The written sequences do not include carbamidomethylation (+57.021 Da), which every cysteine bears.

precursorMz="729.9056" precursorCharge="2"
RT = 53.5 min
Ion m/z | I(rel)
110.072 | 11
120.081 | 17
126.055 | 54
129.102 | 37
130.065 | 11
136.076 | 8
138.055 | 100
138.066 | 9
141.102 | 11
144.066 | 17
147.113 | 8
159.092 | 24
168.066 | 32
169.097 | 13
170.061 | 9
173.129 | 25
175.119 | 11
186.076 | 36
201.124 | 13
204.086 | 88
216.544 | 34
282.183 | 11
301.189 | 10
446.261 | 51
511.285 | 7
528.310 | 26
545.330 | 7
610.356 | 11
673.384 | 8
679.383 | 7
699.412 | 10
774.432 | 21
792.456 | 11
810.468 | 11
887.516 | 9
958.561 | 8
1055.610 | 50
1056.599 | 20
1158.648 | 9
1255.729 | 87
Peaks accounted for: y1 = 147.113 | y4 = 446.261 | y5 = 545.330 | y6 = 673.384 | y7 = 774.432 | y8 = 887.516 | y9 = 958.561 | y10 = 1055.610 | y10^2 = 528.310 | b2 = 201.124 | b8 = 810.468 | y1-18 = 129.102 | b8-18 = 792.456 | a2 = 173.129 | ox HexNAc fragment = 138.055 | ox HexNAc fragment = 144.066 | ox HexNAc-2H2O = 168.066 | ox HexNAc-H2O = 186.076 | ox HexNAc = 204.086 | Y0 = 1255.729 | internal PA-28 = 141.102 | internal PA = 169.097 | internal LPA = 282.183 | internal PALTQ = 511.285 | internal PALTQV = 610.356
Top candidate: SLPALTQVPTTK and O-linked sugar of composition HexNAc1 (+203.079 Da), position not fixed by the fragments [high, 90%]
Precursor neutral mass: 1457.797 Da

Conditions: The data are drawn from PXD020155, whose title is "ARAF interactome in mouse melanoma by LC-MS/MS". Sample from Mus musculus. Recorded for this sample: strain: NRAS-mutated mouse melanoma cells; material: cultured melanoma cells; medium: HAM F-12 with 10% fetal bovine serum; extract: anti-ARAF immunoprecipitation, on-bead tryptic digest. Digestion: trypsin. Instrument = Q Exactive HF-X; fragmentation = HCD.